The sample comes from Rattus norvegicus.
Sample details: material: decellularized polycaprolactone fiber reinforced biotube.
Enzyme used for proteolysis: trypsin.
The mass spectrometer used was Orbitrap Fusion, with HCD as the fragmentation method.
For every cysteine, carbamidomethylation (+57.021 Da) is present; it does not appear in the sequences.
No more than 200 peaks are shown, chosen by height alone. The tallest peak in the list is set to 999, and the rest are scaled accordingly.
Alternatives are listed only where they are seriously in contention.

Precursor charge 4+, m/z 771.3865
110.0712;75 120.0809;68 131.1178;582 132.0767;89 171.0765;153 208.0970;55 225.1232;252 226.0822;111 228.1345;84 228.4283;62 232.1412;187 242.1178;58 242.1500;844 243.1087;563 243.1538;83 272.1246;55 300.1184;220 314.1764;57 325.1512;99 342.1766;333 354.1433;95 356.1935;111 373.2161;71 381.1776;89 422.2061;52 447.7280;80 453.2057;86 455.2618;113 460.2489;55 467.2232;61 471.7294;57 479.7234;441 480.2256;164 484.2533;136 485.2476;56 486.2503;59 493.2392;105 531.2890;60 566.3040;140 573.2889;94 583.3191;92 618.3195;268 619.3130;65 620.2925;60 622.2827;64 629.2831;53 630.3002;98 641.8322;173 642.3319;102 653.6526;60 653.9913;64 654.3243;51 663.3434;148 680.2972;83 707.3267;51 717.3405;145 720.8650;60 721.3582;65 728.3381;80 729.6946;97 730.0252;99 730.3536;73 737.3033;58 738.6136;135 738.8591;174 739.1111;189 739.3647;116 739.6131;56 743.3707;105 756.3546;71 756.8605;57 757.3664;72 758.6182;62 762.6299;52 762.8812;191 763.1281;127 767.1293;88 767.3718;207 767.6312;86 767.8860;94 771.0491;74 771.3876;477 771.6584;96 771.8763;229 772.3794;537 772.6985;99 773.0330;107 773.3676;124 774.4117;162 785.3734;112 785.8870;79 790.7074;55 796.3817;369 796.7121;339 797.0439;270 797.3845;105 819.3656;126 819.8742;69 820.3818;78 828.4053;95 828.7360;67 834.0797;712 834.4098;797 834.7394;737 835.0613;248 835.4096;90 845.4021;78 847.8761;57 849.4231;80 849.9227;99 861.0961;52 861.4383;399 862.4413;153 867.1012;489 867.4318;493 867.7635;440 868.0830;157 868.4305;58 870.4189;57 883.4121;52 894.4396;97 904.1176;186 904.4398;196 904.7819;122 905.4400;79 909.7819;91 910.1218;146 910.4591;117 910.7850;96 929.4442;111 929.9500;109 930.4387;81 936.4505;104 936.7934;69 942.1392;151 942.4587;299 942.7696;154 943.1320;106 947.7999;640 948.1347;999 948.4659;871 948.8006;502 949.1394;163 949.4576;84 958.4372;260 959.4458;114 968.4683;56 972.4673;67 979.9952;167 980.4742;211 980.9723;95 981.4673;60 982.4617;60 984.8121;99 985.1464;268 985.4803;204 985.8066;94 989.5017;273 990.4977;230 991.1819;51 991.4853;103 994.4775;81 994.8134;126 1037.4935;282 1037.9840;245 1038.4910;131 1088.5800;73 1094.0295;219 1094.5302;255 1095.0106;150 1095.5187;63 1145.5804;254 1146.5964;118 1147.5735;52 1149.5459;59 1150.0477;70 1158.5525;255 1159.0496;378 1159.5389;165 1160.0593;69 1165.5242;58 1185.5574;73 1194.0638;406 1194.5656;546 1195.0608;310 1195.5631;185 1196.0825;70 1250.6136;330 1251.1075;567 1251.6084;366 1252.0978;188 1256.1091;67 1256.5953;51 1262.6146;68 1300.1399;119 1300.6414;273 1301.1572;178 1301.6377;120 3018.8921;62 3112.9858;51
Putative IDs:
1) LQNQVLAELDTCKESAHGVQSGVSAVEGR - very high, 99%
Elemental formula: C127H212N40O47S
Precursor mass error: +0.6 ppm
Explained intensity: 58%
Backbone bonds with an ion: 23 of 28
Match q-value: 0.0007
Neutral mass: 3081.517 Da
Residues the ladder does not order: L1-Q2, S15-A16, G22-V23, V26-E27, G28-R29
Fragment ions:
m/z 110.0712: imm(H)
m/z 225.1232: b2-NH3
m/z 228.1345: int QV
m/z 232.1412: y2
m/z 242.1500: b2
m/z 243.1087: int QN
m/z 243.1538: b2 isotope
m/z 342.1766: int NQV
m/z 356.1935: b3
m/z 455.2618: int NQVL
m/z 460.2489: y4
m/z 467.2232: b4-NH3
m/z 484.2533: b4
m/z 486.2503: y10-H2O^2
m/z 531.2890: y5
m/z 566.3040: b5-NH3
m/z 573.2889: y12^2
m/z 583.3191: b5
m/z 618.3195: y6
m/z 641.8322: y13^2
m/z 642.3319: y13^2 isotope
m/z 653.6526: y19^3
m/z 653.9913: y19^3 isotope
m/z 654.3243: y19^3 2nd isotope
m/z 720.8650: y15^2
m/z 729.6946: y21^3
m/z 730.0252: y21^3 isotope
m/z 730.3536: y21^3 2nd isotope
m/z 767.1293: precursor-NH3^4
m/z 771.3876: precursor^4
m/z 774.4117: y8
m/z 785.3734: y16^2
m/z 796.3817: y23^3
m/z 796.7121: y23^3 isotope
m/z 797.0439: y23^3 2nd isotope
m/z 797.3845: y23^3 3rd isotope
m/z 834.0797: y24^3
m/z 834.4098: y24^3 isotope
m/z 834.7394: y24^3 2nd isotope
m/z 849.4231: y17^2
m/z 849.9227: y17^2 isotope
m/z 861.4383: y9
m/z 862.4413: y9 isotope
m/z 867.1012: y25^3
m/z 867.4318: y25^3 isotope
m/z 867.7635: y25^3 2nd isotope
m/z 909.7819: y26^3
m/z 910.1218: y26^3 isotope
m/z 910.4591: y26^3 2nd isotope
m/z 929.4442: y18^2
m/z 929.9500: y18^2 isotope
m/z 947.7999: y27^3
m/z 948.1347: y27^3 isotope
m/z 948.4659: y27^3 2nd isotope
m/z 948.8006: y27^3 3rd isotope
m/z 972.4673: y10-NH3
m/z 989.5017: y10
m/z 990.4977: y10 isotope
m/z 1037.4935: y20^2
m/z 1088.5800: y11
m/z 1094.0295: y21^2
m/z 1094.5302: y21^2 isotope
m/z 1145.5804: y12
m/z 1149.5459: y22-H2O^2
m/z 1150.0477: y22-H2O^2 isotope
m/z 1158.5525: y22^2
m/z 1159.0496: y22^2 isotope
m/z 1185.5574: y23-NH3^2
m/z 1194.0638: y23^2
m/z 1194.5656: y23^2 isotope
m/z 1195.0608: y23^2 2nd isotope
m/z 1195.5631: y23^2 3rd isotope
m/z 1250.6136: y24^2
m/z 1251.1075: y24^2 isotope
m/z 1251.6084: y24^2 2nd isotope
m/z 1300.1399: y25^2
m/z 1300.6414: y25^2 isotope